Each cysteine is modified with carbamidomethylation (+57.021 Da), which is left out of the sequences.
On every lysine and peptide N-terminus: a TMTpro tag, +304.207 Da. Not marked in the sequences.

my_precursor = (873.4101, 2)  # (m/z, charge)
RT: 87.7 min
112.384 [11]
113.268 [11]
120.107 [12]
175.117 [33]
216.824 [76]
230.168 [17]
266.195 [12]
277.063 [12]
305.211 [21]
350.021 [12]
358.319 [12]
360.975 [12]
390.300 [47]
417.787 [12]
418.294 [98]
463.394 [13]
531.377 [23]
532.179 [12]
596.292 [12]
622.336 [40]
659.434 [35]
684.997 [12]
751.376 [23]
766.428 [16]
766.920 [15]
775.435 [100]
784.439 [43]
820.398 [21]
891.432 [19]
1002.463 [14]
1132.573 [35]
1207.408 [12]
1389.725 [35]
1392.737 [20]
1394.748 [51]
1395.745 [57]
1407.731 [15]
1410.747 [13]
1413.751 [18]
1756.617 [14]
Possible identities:
- LIQAS[+79.9663]EHS[+79.9663]LQR | confident
Matched intensity: 28%; Bond coverage: 4 of 10; Protein match: Spermatogenesis-associated protein 32 (SPATA32, Q96LK8); Organism: Homo sapiens; Precursor neutral mass: 1744.806 Da; Residues the ladder does not order: A4-Q10
Marked peaks:
ion	m/z
y1	175.12
a1	390.30
b1	418.29
b2	531.38
y5-H3PO4	622.34
b3	659.43
y6-H3PO4	751.38

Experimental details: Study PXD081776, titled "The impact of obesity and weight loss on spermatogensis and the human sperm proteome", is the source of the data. Sample from Homo sapiens. Enzyme: trypsin. Measured on Q Exactive (HCD).